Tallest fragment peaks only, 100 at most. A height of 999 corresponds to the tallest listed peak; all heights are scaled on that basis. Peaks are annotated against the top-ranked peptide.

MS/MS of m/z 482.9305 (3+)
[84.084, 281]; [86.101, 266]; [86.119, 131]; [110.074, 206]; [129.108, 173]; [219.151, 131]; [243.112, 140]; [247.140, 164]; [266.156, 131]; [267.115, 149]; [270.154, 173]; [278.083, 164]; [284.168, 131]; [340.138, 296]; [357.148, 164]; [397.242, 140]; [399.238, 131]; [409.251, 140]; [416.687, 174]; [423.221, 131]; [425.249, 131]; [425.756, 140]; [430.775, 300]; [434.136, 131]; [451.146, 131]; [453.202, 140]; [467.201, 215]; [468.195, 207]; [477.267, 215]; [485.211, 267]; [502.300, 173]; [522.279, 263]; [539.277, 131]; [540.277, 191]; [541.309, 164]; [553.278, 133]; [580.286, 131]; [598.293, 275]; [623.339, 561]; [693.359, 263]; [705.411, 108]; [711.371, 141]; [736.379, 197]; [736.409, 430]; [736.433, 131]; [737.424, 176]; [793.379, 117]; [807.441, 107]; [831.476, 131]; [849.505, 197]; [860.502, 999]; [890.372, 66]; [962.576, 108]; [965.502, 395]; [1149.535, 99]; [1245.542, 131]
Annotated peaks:
736.41 → y6
598.29 → b5
485.21 → b4
522.28 → y4
693.36 → b6-H2O
467.20 → b4-H2O
110.07 → Imm-H
849.51 → y7
357.15 → b3
711.37 → b6
243.11 → b2
284.17 → y2
425.25 → y7^2
580.29 → b5-H2O
831.48 → y7-H2O
962.58 → y8
807.44 → b7-NH3
Candidate sequences:
1. QNNQIIITTHHK (99%)
Formula: C62H103N21O19; Calculated monoisotopic mass: 1445.7739 Da; Backbone bonds with an ion: 7 of 11; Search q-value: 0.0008; From protein: Endonuclease MutS2 (mutS2, O25338); Residues: 437-448; Species: Helicobacter pylori; Observed mass: 1445.770 Da

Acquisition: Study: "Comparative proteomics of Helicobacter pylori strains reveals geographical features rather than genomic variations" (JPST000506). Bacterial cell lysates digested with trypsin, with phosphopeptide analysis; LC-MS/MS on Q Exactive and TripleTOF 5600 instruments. Recorded for this sample: organism: Helicobacter pylori. enzyme=trypsin.